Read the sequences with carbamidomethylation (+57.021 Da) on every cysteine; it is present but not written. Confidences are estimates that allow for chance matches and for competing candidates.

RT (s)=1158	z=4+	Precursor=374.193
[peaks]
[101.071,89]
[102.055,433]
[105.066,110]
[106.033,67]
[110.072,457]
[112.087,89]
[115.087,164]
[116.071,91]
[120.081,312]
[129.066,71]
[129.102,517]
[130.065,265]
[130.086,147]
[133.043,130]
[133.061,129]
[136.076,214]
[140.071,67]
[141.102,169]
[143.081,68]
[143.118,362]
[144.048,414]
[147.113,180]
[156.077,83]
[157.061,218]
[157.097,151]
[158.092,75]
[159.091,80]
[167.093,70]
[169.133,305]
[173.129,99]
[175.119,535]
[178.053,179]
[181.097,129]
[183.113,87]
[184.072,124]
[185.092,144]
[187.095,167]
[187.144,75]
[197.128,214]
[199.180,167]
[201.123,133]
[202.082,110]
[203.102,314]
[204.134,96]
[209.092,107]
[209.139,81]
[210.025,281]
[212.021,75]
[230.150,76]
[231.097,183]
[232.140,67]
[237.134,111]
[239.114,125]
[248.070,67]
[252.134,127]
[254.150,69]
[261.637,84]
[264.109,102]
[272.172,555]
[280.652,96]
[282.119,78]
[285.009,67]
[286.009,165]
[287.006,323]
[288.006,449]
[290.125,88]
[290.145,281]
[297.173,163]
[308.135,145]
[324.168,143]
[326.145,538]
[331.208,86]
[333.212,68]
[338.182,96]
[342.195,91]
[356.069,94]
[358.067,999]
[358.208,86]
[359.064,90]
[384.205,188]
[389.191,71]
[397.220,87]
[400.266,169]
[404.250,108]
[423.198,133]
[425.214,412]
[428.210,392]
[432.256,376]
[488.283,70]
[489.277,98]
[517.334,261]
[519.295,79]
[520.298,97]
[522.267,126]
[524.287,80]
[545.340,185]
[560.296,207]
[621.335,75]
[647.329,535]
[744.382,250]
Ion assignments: 175.119: y1 +R; 272.172: y2 +P; 400.266: y3 +K; 560.296: y4 +C; 280.652: y4++; 647.329: y5 +S; 324.168: y5++; 744.382: y6 +P; 326.145: b3 +STH; 425.214: b4 +V; 522.267: b5 +P; 261.637: b5++; 621.335: b6 +V; 158.092: y1-NH3; 428.210: y7-H2O++; 308.135: b3-H2O; 397.220: a4; 338.182: int(THV); 102.055: imm E; 110.072: imm H; 112.087: imm R-NH3; 133.043: imm C(cam)
Peptide call: STHVPVEPSCKPR 99%
Calculated monoisotopic mass: 1492.7456 Da
Intensity explained: 31%
Cleavages seen: 10 of 12
Protein's organism: Macrostomum lignano

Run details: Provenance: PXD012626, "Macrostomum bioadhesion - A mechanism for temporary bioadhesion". Sample species: Macrostomum lignano. The sample: strain: DV1; material: adhesive footprints. Digestion was done with trypsin. Fragmentation was carried out by HCD, with Q Exactive as the instrument.